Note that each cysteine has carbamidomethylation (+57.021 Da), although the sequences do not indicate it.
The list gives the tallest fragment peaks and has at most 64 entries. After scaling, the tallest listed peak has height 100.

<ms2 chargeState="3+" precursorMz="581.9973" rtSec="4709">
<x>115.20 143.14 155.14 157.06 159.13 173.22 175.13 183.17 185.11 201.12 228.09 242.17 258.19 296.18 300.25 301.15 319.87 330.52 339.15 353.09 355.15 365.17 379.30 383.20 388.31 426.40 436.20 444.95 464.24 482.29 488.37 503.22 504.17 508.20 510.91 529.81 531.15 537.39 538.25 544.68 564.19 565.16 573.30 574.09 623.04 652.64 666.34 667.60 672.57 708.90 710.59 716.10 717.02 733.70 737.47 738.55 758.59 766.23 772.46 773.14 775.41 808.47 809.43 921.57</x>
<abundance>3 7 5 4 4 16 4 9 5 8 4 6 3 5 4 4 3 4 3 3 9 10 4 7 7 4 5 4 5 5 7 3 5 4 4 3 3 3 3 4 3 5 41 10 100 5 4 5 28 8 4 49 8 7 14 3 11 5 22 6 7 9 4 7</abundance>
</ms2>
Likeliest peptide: EALSVVGLSLPEAFRR (confidence 99%)
Mods: none
Calculated mass: 1742.9679 Da
Intensity explained: 58%
Cleavages seen: 9 of 15
Fragment annotation: a2 (173.22) | y1 (175.13) | b2-H2O (183.17) | b2 (201.12) | b3-H2O (296.18) | b4-H2O (383.20) | b5-H2O (482.29) | y8²⁺ (488.37) | y10²⁺ (573.30) | y11²⁺ (623.04) | y12²⁺ (672.57) | y13²⁺ (716.10) | y6-NH3 (758.59) | y14²⁺ (772.46) | y6 (775.41) | y15²⁺ (808.47)

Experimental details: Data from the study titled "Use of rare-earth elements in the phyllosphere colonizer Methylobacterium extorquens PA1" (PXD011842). The biological source of the sample is Methylorubrum extorquens PA1. Experimental condition: strain: PA1; material: bacterial cells. The proteins underwent trypsin digestion. Tandem mass spectra were obtained on Orbitrap Fusion by means of HCD fragmentation. Fragments were measured at unit resolution, so match them within 0.5 m/z.